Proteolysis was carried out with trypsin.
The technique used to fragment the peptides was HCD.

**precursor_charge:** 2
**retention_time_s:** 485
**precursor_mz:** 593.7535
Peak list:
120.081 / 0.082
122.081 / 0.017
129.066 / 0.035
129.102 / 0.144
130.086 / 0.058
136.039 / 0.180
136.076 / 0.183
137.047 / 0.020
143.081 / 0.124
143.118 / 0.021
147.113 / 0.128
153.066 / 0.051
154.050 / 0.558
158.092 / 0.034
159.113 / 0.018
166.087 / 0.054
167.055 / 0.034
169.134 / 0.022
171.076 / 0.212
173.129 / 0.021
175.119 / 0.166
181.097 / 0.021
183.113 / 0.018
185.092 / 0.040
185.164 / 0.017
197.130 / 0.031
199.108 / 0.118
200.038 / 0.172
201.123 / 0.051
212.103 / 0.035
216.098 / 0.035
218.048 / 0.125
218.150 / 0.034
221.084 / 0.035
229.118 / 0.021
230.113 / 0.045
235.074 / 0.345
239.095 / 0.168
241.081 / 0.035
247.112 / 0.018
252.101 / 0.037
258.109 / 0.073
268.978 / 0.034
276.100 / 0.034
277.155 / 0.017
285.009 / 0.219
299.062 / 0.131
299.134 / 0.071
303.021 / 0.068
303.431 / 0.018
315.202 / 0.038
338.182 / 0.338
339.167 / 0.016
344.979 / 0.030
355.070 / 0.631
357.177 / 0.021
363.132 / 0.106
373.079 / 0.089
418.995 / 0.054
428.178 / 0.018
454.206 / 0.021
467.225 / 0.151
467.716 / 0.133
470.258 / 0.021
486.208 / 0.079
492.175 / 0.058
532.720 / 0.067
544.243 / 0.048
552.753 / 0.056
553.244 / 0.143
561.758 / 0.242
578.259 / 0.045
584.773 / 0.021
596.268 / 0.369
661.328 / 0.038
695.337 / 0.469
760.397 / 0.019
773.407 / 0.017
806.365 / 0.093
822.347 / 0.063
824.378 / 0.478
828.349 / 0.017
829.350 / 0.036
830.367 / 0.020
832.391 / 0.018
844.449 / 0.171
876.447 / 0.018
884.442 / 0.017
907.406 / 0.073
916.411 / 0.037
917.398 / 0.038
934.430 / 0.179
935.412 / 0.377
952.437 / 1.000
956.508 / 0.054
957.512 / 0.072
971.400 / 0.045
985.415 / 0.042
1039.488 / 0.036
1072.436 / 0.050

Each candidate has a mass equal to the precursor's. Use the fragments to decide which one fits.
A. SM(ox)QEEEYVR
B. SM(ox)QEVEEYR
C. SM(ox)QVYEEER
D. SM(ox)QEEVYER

The answer is SM(ox)QEVEEYR, option B. Count the b and y ions that match: 7 for A, 10 for B, 5 for C and 8 for D.

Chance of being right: 99%
Annotated peaks:
952.437  y7
824.378  y6
695.337  y5
935.412  y7-NH3
596.268  y4
235.074  b2
338.182  y2
561.758  parent-CH4SO++
171.076  b2-CH4SO
136.076  imm. Y
934.430  y7-H2O
175.119  y1
467.225  y3
467.716  y7-H2O++
363.132  b3
806.365  y6-H2O
258.109  internal QE
299.134  b3-CH4SO
492.175  b4
201.123  internal EV-CO
578.259  y4-H2O
230.113  internal QE-CO
158.092  y1-NH3
276.100  internal M(ox)Q
357.177  internal QEV
229.118  internal EV
428.178  b4-CH4SO
339.167  y5-H2O++